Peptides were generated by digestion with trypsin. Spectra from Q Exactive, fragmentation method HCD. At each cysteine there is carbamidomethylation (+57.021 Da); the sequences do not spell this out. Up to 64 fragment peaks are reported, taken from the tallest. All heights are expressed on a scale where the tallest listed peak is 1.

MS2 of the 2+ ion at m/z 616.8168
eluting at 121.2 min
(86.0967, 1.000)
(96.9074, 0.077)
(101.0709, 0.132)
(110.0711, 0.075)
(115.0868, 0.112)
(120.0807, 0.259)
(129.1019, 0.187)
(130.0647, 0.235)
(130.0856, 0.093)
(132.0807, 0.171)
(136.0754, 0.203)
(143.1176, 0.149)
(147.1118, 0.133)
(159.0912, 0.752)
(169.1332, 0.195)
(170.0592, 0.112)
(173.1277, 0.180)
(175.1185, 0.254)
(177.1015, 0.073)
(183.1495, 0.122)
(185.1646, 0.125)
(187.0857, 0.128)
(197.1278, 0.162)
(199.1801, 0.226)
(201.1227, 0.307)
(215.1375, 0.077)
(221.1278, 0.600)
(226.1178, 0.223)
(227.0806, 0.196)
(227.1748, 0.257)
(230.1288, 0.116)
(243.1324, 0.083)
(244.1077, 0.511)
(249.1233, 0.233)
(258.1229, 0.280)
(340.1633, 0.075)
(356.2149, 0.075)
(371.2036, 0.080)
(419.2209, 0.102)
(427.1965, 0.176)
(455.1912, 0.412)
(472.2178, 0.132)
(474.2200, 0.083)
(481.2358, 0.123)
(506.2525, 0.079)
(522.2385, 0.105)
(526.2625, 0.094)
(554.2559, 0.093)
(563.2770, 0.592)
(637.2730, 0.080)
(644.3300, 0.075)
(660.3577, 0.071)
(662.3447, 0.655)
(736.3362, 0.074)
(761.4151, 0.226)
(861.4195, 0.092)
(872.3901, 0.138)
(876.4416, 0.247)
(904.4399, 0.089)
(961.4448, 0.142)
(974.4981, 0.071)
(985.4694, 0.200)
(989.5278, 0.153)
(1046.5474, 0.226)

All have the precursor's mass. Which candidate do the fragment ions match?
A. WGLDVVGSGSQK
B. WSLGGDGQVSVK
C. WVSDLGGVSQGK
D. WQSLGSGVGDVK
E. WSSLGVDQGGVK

Candidate A: WGLDVVGSGSQK. Count of matched b and y ions: 11 for A, 2 for B, 3 for C, 2 for D and 2 for E.

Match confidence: 99%
Marked peaks: {"86.10": "Imm-L/I", "101.07": "Imm-Q", "129.10": "y1-H2O", "130.09": "y1-NH3", "147.11": "y1", "159.09": "Imm-W", "244.11": "b2", "419.22": "y4", "472.22": "b4", "506.25": "y5", "563.28": "y6", "644.33": "y7-H2O", "662.34": "y7", "761.42": "y8", "876.44": "y9", "989.53": "y10", "1046.55": "y11"}